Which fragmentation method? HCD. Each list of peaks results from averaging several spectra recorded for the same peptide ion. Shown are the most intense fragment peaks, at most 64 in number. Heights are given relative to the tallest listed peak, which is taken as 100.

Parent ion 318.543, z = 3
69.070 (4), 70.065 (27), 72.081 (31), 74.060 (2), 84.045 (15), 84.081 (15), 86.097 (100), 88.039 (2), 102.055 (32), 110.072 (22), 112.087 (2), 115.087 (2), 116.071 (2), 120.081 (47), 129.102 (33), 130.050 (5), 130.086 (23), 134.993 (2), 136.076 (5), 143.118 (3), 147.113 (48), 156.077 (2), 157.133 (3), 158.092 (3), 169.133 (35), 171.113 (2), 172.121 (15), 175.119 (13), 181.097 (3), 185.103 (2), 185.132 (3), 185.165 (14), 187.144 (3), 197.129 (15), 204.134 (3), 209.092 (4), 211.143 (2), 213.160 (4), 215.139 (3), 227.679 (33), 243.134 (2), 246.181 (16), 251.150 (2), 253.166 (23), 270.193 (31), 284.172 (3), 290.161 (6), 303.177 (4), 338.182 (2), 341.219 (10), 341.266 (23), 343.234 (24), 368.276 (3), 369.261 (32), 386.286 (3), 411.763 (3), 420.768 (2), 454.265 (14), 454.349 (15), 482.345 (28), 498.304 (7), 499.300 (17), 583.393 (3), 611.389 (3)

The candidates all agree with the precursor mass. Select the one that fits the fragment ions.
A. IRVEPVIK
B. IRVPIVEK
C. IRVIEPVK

IRVIEPVK, option C. The b and y ions that match come to 7 for A, 6 for B and 11 for C.

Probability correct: 99%
Peak annotations: 147.113 y1; 74.060 y1^2; 246.181 y2; 343.234 y3; 172.121 y3^2; 420.768 y7^2; 270.193 b2; 369.261 b3; 185.132 b3^2; 482.345 b4; 611.389 b5; 129.102 y1-18; 130.086 y1-17; 454.265 y4-18; 411.763 y7-18^2; 253.166 b2-17; 341.266 a3; 454.349 a4; 583.393 a5; 169.133 int PV-28; 185.165 int VI-28; 197.129 int PV; 213.160 int VI; 215.139 int IE-28; 243.134 int IE; 498.304 int RVIE; 70.065 imm P; 72.081 imm V; 84.045 imm E-18; 84.081 imm K-17; 86.097 imm L/I; 102.055 imm E; 112.087 imm R-17